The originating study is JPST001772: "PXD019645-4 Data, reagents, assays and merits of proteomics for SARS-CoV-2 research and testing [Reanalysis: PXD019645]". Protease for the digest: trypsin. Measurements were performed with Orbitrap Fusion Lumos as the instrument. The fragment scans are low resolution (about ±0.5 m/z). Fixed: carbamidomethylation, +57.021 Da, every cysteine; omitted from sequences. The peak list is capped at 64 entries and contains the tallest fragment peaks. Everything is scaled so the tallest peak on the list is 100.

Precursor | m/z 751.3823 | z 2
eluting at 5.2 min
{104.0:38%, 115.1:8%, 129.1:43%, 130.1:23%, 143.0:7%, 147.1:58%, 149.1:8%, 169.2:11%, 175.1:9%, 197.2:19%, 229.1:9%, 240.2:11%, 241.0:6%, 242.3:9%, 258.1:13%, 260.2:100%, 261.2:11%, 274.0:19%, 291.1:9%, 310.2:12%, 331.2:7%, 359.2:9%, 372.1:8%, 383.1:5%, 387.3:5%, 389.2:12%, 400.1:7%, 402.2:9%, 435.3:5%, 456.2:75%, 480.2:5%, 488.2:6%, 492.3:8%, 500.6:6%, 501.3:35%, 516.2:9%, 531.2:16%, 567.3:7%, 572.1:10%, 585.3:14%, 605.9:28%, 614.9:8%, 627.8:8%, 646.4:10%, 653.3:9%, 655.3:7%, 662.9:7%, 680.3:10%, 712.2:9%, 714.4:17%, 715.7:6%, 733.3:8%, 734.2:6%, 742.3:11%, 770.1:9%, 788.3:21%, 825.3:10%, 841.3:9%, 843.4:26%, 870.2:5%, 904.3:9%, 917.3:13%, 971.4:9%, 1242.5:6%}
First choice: AAMQEKEEEPVIK [near certain]
Explained intensity: 59%; Backbone bonds with an ion: 12 of 12; Order not fixed by the main ion series: none
Labelled peaks:
{104.0:38% (imm M), 115.1:8% (a2), 129.1:43% (y1-H2O), 130.1:23% (none), 143.0:7% (b2), 147.1:58% (y1), 149.1:8% (none), 169.2:11% (none), 175.1:9% (none), 197.2:19% (none), 229.1:9% (none), 240.2:11% (none), 241.0:6% (none), 242.3:9% (none), 258.1:13% (none), 260.2:100% (y2), 261.2:11% (none), 274.0:19% (b3), 291.1:9% (none), 310.2:12% (none), 331.2:7% (none), 359.2:9% (y3), 372.1:8% (none), 383.1:5% (none), 387.3:5% (none), 389.2:12% (none), 400.1:7% (none), 402.2:9% (b4), 435.3:5% (none), 456.2:75% (y4), 480.2:5% (none), 488.2:6% (none), 492.3:8% (none), 500.6:6% (none), 501.3:35% (none), 516.2:9% (none), 531.2:16% (b5), 567.3:7% (y5-H2O), 572.1:10% (none), 585.3:14% (y5), 605.9:28% (y10-H2O(2+)), 614.9:8% (y10(2+)), 627.8:8% (none), 646.4:10% (none), 653.3:9% (none), 655.3:7% (none), 662.9:7% (none), 680.3:10% (y11(2+)), 712.2:9% (none), 714.4:17% (y6), 715.7:6% (y12(2+)), 733.3:8% (none), 734.2:6% (none), 742.3:11% (precursor-H2O(2+)), 770.1:9% (none), 788.3:21% (b7), 825.3:10% (none), 841.3:9% (none), 843.4:26% (y7), 870.2:5% (none), 904.3:9% (none), 917.3:13% (b8), 971.4:9% (y8), 1242.5:6% (b11)}